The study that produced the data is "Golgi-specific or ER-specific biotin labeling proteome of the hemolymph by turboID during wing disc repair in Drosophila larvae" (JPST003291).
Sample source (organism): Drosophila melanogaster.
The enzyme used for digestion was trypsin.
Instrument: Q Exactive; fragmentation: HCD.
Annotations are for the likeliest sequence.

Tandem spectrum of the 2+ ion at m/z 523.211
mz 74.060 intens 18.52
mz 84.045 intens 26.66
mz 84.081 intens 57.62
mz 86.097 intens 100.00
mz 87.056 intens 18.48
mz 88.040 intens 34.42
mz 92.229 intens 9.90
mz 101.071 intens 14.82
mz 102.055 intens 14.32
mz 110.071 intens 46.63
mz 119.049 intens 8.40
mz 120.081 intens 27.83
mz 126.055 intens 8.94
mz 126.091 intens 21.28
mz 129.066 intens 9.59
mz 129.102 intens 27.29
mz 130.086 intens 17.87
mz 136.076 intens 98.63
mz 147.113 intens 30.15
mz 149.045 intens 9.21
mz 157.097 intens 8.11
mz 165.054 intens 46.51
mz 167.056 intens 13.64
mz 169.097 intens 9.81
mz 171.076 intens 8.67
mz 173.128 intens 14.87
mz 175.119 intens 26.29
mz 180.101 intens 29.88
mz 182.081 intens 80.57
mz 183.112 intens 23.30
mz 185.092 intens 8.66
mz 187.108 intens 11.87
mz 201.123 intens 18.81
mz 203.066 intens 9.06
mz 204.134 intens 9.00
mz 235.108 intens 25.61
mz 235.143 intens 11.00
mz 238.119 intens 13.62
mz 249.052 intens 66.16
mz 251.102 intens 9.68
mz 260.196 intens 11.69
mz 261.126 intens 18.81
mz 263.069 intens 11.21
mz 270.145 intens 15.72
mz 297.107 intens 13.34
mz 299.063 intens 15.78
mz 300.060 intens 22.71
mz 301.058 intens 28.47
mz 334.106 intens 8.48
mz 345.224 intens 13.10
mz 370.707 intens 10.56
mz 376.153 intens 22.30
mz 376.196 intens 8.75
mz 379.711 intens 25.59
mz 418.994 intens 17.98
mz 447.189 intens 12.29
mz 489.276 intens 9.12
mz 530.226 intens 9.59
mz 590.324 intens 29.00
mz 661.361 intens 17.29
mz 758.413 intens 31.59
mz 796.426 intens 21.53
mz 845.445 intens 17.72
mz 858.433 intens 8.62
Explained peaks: Imm-T (74.060) | Imm-L/I (86.097) | Imm-N (87.056) | Imm-D (88.040) | Imm-Y (136.076) | y1 (182.081) | b2 (261.126) | y2 (297.107) | internal M[+15.9949]DA (334.106) | b3 (376.153) | b4 (447.189) | b5-H2O (530.226)
Suggested sequence: LM[+15.9949]DATNSDY, probability 80%
Measured neutral mass: 1044.407 Da